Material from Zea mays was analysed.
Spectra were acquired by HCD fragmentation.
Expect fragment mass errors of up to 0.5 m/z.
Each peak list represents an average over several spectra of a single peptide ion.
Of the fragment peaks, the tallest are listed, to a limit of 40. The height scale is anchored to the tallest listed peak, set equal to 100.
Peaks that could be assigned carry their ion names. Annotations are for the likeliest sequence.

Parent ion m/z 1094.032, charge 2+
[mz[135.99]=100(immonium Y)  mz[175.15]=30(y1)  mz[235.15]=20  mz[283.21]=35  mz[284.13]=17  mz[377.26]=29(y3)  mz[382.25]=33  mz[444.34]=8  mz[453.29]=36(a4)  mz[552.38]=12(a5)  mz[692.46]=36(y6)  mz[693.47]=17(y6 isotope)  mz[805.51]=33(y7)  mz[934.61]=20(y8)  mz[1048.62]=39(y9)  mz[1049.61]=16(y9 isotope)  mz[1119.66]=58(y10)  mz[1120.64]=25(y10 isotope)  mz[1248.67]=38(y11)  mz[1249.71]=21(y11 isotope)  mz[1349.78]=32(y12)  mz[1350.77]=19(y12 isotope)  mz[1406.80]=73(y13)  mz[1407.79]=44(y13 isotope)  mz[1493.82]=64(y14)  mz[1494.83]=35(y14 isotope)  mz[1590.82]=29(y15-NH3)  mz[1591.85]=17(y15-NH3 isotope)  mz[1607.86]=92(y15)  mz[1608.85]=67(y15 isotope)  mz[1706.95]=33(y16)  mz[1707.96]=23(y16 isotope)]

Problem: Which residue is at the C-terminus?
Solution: Arginine (R).

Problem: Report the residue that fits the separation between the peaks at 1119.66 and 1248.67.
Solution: The gap is 129.01, which matches glutamate (E), residue mass 129.04.

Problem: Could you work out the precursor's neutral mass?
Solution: 2186.049 Da, found by subtracting 1.00728 from the m/z and multiplying the difference by 2.

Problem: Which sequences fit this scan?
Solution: VAYFVNSGTEANELAMLMAR, 99%

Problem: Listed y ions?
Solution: y1, y3, y6, y7, y8, y9, y10, y11, y12, y13, y14, y15 and y16.

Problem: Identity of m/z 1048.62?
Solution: m/z 1048.62 represents y9, namely the last 9 residues (NELAMLMAR), charge 1+.

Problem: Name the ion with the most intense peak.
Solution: m/z 135.99 is immonium Y: the immonium ion of tyrosine.